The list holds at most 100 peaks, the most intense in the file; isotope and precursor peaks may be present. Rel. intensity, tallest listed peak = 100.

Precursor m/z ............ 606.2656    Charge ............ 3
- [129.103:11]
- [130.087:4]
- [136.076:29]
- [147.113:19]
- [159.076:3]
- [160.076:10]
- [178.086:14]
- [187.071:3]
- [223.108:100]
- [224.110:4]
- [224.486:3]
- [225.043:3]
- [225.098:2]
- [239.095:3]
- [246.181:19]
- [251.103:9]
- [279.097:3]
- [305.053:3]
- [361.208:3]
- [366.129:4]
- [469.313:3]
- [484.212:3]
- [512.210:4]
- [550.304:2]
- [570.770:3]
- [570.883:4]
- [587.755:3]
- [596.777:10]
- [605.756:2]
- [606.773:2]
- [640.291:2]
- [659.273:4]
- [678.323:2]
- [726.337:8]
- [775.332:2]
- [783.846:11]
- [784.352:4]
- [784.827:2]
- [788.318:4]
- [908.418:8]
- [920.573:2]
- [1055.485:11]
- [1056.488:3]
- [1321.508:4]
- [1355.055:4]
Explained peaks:
223.108,a2
136.076,imm Y
147.113,y1
246.181,y2
1055.485,y9
783.846,y14^2
129.103,y1-H2O
596.777,y10^2
251.103,b2
908.418,y8
726.337,y13^2
224.110,a2 isotope
366.129,b3
784.352,y14^2 isotope
130.087,y1-NH3
187.071,internal-DA
1056.488,y9 isotope
279.097,internal-YD
361.208,y3
159.076,internal-DA-CO
775.332,y14-NH3^2
225.098,internal-SH
640.291,y11^2
678.323,y6
ID: SYDATSHFETSTEDVK
How sure: confident
Modified residues: none
Error: -2.7 ppm
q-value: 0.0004
Protein match: Rab GDP dissociation inhibitor (SMACR_01701, A0A8S9A132)
Protein positions: 425-440
Species: Sordaria macrospora
Observed mass: 1815.775 Da
Residues the ladder does not order: S1-Y2, A4-T5, E9-T10, S11-E13

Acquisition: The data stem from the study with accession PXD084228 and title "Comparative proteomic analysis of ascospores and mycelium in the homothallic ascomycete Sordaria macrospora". The sample analysed here came from Sordaria macrospora. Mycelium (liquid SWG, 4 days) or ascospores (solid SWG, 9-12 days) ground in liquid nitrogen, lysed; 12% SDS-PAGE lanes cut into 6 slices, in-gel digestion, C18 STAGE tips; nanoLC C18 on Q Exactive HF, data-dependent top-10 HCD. Conditions of this sample: genotype: wild type; medium: SWG medium. The proteins were cleaved with trypsin. Instrument used: Q Exactive HF. Fragmentation used: HCD.